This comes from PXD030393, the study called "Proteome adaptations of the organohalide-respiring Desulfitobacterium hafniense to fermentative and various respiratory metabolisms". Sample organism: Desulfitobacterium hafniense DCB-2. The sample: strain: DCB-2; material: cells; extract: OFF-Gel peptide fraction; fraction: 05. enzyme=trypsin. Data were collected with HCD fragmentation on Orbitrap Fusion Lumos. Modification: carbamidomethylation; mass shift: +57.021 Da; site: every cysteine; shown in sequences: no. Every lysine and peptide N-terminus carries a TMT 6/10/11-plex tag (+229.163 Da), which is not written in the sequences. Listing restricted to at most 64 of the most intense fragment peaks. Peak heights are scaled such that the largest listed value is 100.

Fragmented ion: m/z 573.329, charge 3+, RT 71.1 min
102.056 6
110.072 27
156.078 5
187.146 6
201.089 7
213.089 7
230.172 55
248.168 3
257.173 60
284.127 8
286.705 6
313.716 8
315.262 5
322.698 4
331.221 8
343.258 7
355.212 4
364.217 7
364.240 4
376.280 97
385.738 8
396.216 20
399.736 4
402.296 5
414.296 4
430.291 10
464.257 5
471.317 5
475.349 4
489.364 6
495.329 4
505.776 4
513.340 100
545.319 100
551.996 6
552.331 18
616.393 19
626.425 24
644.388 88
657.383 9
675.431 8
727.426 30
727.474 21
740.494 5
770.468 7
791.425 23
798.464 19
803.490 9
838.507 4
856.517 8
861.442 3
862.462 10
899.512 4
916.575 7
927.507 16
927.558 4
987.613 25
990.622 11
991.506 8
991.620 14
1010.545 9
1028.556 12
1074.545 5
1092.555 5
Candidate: TVDVM(ox)AETLHK - 99%
Formula: C69[13C]8H130N16[15N]2O23S
Backbone bonds with an ion: 10 of 10
Source protein: Riboflavin synthase (Dhaf_2809, B8FXB4)
Location: 59-69
Protein's organism: Desulfitobacterium hafniense
Neutral mass: 1716.965 Da
Order not shown by the fragments: none
Assigned peaks: [(102.056, "imm(E)"), (110.072, "imm(H)"), (201.089, "internal AE"), (230.172, "whole tag"), (257.173, "y2++"), (313.716, "y3++"), (331.221, "b1"), (364.240, "y4++"), (376.280, "y1"), (402.296, "a2"), (430.291, "b2"), (495.329, "y2-H2O"), (513.340, "y2"), (545.319, "b3"), (551.996, "p-CH4SO+++"), (616.393, "a4"), (626.425, "y3"), (644.388, "b4"), (727.426, "b5-CH4SO"), (727.474, "y4"), (791.425, "b5"), (798.464, "b6-CH4SO"), (838.507, "y5-H2O"), (856.517, "y5"), (862.462, "b6"), (927.507, "b7-CH4SO"), (927.558, "y6"), (991.506, "b7"), (1028.556, "b8-CH4SO"), (1074.545, "b8-H2O"), (1092.555, "b8")]